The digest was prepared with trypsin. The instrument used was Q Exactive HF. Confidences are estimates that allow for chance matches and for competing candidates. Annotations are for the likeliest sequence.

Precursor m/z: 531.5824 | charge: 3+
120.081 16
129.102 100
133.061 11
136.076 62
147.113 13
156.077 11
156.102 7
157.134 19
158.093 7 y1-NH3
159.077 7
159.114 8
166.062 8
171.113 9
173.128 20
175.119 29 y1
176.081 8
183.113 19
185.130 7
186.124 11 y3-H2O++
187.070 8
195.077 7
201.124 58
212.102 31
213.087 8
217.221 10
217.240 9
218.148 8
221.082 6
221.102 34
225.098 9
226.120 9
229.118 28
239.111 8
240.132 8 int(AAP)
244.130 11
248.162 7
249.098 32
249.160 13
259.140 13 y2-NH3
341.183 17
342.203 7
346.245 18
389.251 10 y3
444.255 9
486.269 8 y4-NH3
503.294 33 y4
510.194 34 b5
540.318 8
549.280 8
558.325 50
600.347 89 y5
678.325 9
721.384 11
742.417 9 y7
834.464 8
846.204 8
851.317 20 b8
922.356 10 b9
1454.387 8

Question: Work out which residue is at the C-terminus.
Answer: Arginine, R.

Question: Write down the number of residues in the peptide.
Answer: Its length is 15 residues.

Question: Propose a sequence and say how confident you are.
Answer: AGDHEPEDAAPNITR
Chance of being right: 99%

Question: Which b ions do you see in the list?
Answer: b5, b8 and b9.

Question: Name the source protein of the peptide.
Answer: Pre-mRNA-splicing factor cwf18 (CNMCM8927_003985, A0AAN5YFC0, Aspergillus lentulus), residues 40 to 54.